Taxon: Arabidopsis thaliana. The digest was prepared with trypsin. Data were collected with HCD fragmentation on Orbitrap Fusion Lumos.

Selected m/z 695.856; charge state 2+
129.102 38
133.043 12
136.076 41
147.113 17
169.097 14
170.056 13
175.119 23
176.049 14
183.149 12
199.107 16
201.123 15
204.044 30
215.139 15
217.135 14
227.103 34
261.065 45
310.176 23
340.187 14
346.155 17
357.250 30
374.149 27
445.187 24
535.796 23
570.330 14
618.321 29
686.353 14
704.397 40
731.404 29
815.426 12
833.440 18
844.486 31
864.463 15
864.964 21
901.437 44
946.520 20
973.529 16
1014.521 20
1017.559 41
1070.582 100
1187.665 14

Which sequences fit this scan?
(+43.01)-C(+57.02)GIAIEPSYPIK (high, 90%)

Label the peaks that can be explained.
129.10,y1-H2O
133.04,imm. C(cam)
136.08,imm. Y
147.11,y1
176.05,a1
204.04,b1
261.07,b2
340.19,internal IEP
346.16,a3
357.25,y3
374.15,b3
445.19,b4
704.40,y6
815.43,y7-H2O
833.44,y7
946.52,y8
1017.56,y9
1187.67,y11